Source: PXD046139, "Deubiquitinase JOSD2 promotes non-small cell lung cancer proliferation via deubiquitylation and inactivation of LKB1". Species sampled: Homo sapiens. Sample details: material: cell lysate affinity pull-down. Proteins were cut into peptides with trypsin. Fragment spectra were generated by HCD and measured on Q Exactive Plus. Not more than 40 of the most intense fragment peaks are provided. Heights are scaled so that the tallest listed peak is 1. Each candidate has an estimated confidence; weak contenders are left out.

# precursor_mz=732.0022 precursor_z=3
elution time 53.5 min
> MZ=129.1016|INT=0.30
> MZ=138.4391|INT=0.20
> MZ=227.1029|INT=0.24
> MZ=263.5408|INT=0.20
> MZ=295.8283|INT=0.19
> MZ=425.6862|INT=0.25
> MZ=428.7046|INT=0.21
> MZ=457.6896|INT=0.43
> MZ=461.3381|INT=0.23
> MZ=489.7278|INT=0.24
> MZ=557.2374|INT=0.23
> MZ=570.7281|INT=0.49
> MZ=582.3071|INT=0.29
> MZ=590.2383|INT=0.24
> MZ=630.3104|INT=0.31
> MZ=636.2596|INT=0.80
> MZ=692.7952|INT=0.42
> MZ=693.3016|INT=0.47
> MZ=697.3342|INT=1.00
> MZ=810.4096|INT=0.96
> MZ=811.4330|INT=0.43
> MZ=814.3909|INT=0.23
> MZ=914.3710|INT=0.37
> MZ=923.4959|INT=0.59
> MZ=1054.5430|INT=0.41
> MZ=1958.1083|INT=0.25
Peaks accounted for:
y5: 697.3342
y6: 810.4096
b10^2: 636.2596
y7: 923.4959
b9^2: 570.7281
b11^2 M+1: 693.3016
b7^2: 457.6896
b11^2: 692.7952
y8: 1054.5430
b7: 914.3710
y4: 582.3071
int. PE: 227.1029
Possible identities:
- M[Oxidation]KEHQEDPEMLIDLMYR | 90%
Mods: oxidation on M1; Theoretical neutral mass: 2192.9904 Da; Mass error: -2.6 ppm; Intensity explained: 65%; Measured neutral mass: 2192.985 Da; Residues the ladder does not order: M1-D7, P8-E9, L14-R17